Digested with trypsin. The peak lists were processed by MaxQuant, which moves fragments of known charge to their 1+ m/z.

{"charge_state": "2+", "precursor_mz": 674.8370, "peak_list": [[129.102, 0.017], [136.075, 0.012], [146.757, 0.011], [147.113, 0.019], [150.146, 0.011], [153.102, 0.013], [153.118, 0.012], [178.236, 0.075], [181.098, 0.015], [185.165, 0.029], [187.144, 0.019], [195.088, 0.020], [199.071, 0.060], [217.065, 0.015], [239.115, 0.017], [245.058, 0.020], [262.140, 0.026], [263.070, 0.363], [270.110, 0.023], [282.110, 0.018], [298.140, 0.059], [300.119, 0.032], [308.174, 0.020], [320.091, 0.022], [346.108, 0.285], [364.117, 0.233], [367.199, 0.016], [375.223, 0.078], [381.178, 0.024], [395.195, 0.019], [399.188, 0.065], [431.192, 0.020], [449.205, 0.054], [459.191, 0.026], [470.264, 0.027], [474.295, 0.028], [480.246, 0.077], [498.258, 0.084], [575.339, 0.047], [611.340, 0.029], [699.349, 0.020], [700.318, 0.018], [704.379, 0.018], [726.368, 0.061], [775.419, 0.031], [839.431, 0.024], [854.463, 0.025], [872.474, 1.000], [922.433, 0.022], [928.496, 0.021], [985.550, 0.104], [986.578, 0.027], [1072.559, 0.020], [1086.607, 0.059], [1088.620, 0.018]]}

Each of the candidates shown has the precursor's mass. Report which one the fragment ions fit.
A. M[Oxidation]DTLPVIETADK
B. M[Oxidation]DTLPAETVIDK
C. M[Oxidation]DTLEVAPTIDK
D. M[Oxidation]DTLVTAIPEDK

B: M[Oxidation]DTLPAETVIDK. Matched fragment ions of the b and y series: 8 for A, 12 for B, 8 for C and 7 for D.

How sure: 99%
Fragment annotation:
  129.102 y(1)-H2O
  147.113 y(1)
  199.071 b(2)-CH4SO
  245.058 b(2)-H2O
  262.140 y(2)
  263.070 b(2)
  298.140 PAE internal
  300.119 b(3)-CH4SO
  346.108 b(3)-H2O
  364.117 b(3)
  375.223 y(3)
  399.188 PAET internal
  459.191 b(4)-H2O
  474.295 y(4)
  498.258 PAETV internal
  575.339 y(5)
  611.340 PAETVI internal
  704.379 y(6)
  775.419 y(7)
  854.463 y(8)-H2O
  872.474 y(8)
  985.550 y(9)
  1086.607 y(10)